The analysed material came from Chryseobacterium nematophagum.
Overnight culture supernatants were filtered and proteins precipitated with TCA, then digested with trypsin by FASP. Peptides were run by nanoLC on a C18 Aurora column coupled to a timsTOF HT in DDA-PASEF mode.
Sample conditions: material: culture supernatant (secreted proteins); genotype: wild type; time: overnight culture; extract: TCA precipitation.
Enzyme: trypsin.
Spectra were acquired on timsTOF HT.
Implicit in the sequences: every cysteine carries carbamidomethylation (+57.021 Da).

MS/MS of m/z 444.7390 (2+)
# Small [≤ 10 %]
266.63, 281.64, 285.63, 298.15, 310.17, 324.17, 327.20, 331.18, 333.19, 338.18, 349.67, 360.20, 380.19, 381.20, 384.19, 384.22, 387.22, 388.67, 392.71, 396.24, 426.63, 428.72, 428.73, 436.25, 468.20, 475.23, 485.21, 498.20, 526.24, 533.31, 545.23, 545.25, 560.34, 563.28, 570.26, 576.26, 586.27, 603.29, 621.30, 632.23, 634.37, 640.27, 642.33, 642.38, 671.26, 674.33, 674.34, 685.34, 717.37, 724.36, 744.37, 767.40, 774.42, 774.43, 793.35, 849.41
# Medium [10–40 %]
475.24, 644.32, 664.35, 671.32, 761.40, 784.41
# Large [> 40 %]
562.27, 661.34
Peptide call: NLVSHYR (confidence 99%)
Formula: C39H61N13O11
Theoretical neutral mass: 887.4613 Da
Precursor error: +2.4 ppm
Intensity explained: 44%
Protein match: T9SS C-terminal target domain-containing protein (D1632_13315, A0A3M7L9C6)
Observed mass: 887.463 Da
Order taken from the database: Y6-R7
What each peak is: y2 +YR 338.18 | y3 +H 475.24 | y4 +S 562.27 | y4++ 281.64 | y5 +V 661.34 | y5++ 331.18 | y6 +L 774.43 | b3 +NLV 327.20 | y4-NH3 545.25 | y5-NH3 644.32 | int(VSH) 324.17